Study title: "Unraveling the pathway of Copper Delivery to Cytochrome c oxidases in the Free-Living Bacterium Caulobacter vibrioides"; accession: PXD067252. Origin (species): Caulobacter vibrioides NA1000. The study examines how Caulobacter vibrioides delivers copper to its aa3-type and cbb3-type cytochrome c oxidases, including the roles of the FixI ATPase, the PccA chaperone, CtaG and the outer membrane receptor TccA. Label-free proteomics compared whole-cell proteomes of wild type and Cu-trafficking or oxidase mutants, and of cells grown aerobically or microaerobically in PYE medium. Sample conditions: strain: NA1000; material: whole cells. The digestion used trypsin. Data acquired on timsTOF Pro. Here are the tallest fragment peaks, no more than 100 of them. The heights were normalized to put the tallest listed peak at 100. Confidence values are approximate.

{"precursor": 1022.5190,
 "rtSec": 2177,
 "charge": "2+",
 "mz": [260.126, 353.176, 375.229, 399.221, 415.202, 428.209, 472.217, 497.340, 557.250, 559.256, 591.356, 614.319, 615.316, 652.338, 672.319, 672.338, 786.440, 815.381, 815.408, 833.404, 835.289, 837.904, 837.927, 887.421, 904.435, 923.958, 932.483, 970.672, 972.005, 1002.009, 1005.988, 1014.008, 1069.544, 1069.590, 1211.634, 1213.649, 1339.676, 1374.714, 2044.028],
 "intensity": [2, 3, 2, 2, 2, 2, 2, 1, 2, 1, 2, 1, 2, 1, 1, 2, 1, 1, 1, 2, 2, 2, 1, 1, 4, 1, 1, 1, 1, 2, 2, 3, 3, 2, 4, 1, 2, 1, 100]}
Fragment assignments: 353.176: b4-H2O; 428.209: b5; 557.250: b6; 615.316: y6; 652.338: b7-H2O; 672.338: y7; 815.381: b8-H2O; 833.404: b8; 904.435: b9; 932.483: y9; 972.005: y19(2+); 1014.008: precursor-NH3(2+); 1069.544: y10; 1211.634: y12; 1374.714: y13
Best hit: TPTAGELYAAHFLGPQGSAR - firm
Modified residues: none
Molecular formula: C91H138N26O28
Intensity explained: 19%
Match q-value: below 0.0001
Source protein: Soluble lytic transglycosylase PleA (pleA, A0A0H3CAD8)
Organism: Caulobacter vibrioides
Observed mass: 2043.023 Da
Order taken from the database: P2-G5, F12-L13, P15-R20